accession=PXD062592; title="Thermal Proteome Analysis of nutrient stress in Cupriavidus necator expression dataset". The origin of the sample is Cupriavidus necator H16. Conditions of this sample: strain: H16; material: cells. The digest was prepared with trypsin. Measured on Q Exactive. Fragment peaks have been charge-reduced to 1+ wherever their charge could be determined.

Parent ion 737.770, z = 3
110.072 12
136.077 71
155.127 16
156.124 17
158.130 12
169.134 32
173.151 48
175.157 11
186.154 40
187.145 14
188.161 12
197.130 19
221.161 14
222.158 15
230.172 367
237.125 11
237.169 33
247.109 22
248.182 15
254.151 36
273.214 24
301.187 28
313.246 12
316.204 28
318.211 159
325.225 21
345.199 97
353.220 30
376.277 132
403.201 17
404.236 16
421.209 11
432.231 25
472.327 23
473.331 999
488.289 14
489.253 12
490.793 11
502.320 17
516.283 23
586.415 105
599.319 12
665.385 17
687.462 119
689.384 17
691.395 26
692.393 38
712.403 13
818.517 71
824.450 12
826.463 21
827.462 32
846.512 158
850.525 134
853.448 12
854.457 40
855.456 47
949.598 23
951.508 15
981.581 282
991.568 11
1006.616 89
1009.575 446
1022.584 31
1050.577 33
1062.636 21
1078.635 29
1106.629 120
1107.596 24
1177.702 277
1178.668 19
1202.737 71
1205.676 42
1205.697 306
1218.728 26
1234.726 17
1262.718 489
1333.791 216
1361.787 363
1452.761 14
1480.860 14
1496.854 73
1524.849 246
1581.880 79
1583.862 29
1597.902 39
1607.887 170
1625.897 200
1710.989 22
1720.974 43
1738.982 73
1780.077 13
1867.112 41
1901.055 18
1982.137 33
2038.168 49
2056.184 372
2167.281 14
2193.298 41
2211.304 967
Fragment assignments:
376.28	y(1)
473.33	y(2)
237.17	y(2) 2+
586.42	y(3)
687.46	y(4)
850.53	y(5)
949.60	y(6)
1006.62	y(7)
1202.74	y(9)
1780.08	y(12)
1867.11	y(13)
345.20	b(1)
432.23	b(2)
489.25	b(3)
846.51	b(4)
1009.58	b(5)
1106.63	b(6)
1205.70	b(7)
1262.72	b(8)
1361.79	b(9)
1524.85	b(10)
1625.90	b(11)
1738.98	b(12)
991.57	b(5)-H2O
1607.89	b(11)-H2O
1720.97	b(12)-H2O
404.24	a(2)
818.52	a(4)
981.58	a(5)
1078.64	a(6)
1177.70	a(7)
1234.73	a(8)
1333.79	a(9)
1496.85	a(10)
1597.90	a(11)
1710.99	a(12)
2211.30	p
169.13	PV-CO internal
197.13	PV internal
254.15	PVG internal
353.22	PVGV internal
421.21	GVYT internal
502.32	SGK[TMT6plex] internal
516.28	PVGVY internal
665.39	SGK[TMT6plex]Y internal
136.08	imm Y
230.17	tag ion
Candidate: [TMT6plex]-DSGK[TMT6plex]YPVGVYTLPK[TMT6plex], probability 0.99
PTMs: a TMT 6/10/11-plex tag on the N-terminus, a TMT 6/10/11-plex tag on K4 and a TMT 6/10/11-plex tag on K14 | Elemental formula: C95[13C]12H170N19[15N]3O27 | Theoretical neutral mass: 2210.2919 Da | Explained intensity: 80% | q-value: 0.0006 | Source protein: Adenosylhomocysteinase (ahcY, Q0KF25) | Protein positions: 415-428 | Species: Cupriavidus necator | Measured neutral mass: 2210.288 Da | Order not shown by the fragments: none